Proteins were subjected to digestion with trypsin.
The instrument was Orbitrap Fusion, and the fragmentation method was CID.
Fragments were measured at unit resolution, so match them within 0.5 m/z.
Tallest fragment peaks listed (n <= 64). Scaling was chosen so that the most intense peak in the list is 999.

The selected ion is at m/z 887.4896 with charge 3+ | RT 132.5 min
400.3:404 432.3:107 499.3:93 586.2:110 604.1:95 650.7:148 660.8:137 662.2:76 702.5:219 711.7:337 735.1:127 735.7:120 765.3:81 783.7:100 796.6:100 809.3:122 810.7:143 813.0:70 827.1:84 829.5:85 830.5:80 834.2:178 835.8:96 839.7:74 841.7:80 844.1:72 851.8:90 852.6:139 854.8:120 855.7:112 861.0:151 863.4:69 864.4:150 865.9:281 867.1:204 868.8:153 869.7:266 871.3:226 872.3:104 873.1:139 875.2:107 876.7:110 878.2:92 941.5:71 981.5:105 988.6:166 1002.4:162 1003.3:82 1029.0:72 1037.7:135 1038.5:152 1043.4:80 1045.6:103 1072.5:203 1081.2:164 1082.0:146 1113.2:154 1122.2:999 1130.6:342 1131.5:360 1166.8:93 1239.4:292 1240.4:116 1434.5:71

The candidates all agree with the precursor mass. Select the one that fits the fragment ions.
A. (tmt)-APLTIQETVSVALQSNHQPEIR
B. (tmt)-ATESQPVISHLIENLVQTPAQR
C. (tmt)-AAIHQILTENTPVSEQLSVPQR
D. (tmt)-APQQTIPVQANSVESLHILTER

C ((tmt)-AAIHQILTENTPVSEQLSVPQR). Compare the matched b and y ions: 2 for A, 4 for B, 17 for C and 3 for D.

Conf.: 99%
Fragment assignments:
- y3, 400.3
- b6++, 432.3
- y4, 499.3
- y5, 586.2
- b9++, 604.1
- b10++, 660.8
- b11-H2O++, 702.5
- b11++, 711.7
- b14-H2O++, 844.1
- b6, 863.4
- b16++, 981.5
- b17-H2O++, 1029.0
- b17++, 1038.5
- y9, 1043.4
- b19-H2O++, 1122.2
- b19++, 1131.5